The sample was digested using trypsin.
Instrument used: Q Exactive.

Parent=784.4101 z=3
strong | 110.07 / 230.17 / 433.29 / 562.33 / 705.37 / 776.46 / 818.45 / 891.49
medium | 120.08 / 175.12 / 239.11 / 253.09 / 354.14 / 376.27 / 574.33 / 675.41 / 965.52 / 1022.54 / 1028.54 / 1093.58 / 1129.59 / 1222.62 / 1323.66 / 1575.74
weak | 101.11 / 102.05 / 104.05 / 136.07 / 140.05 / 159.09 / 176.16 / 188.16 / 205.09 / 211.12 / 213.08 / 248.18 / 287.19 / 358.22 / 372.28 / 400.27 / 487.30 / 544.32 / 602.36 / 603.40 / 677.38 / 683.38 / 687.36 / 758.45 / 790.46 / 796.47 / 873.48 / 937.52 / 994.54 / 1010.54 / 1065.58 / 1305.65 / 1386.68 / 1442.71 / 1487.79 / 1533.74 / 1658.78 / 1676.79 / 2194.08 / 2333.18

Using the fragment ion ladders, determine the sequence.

The neutral mass calculated from the precursor m/z 784.4101 and charge 3+ is 2350.208 Da.

From the C-terminus, the y series, with water plus one proton (19.018) as its origin:
y1 376.27: +357.25 = K(+229.16)
y2 433.29: +57.02 = G
y3 562.33: +129.04 = E
y4 675.41: +113.08 = L/I
y5 776.46: +101.05 = T
y6 891.49: +115.03 = D
y7 1028.54: +137.05 = H
y8 1129.59: +101.05 = T
y(n) 1386.68: +257.09 = a gap that could be C(+57.02) + P, or E + Q
From the final y ion to the full peptide (MH+): 964.54 = a gap, not read here

b ions, from the N-terminus, starting at a proton (1.007):
b1 287.19: +286.18 = G with the terminal +229.16
b2 400.27: +113.08 = L/I
b3 487.30: +87.03 = S
b4 574.33: +87.03 = S
b5 705.37: +131.04 = M
b6 818.45: +113.08 = L/I
b7 965.52: +147.07 = F
b8 1022.54: +57.02 = G
b9 1093.58: +71.04 = A
b10 1222.62: +129.04 = E
b11 1323.66: +101.04 = T
b13 1575.74: +252.08 = a gap that could be D + H
b14 1676.79: +101.05 = T

Match = [TMT6plex]-GLSSMIFGAETHDTLEGK[TMT6plex], mass (calc.) = 2350.224 Da. The mass differences alone cannot distinguish L from I.

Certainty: confident
Peak annotations:
imm(E) 102.05
imm(M) 104.05
imm(H) 110.07
imm(F) 120.08
FG internal 205.09
TH-CO internal 211.12
intact tag 230.17
TH internal 239.11
HD internal 253.09
b1 287.19
THD internal 354.14
a2 372.28
y1 376.27
b2 400.27
y2 433.29
b3 487.30
y3-H2O 544.32
y3 562.33
b4 574.33
y4 675.41
a5 677.38
b5-H2O 687.36
b5 705.37
y5-H2O 758.45
y5 776.46
a6 790.46
b6 818.45
y6-H2O 873.48
y6 891.49
b7 965.52
a8 994.54
y7-H2O 1010.54
b8 1022.54
y7 1028.54
a9 1065.58
b9 1093.58
y8 1129.59
b10 1222.62
b11-H2O 1305.65
b11 1323.66
y11 1386.68
b12-H2O 1442.71
b13 1575.74
b14-H2O 1658.78
b14 1676.79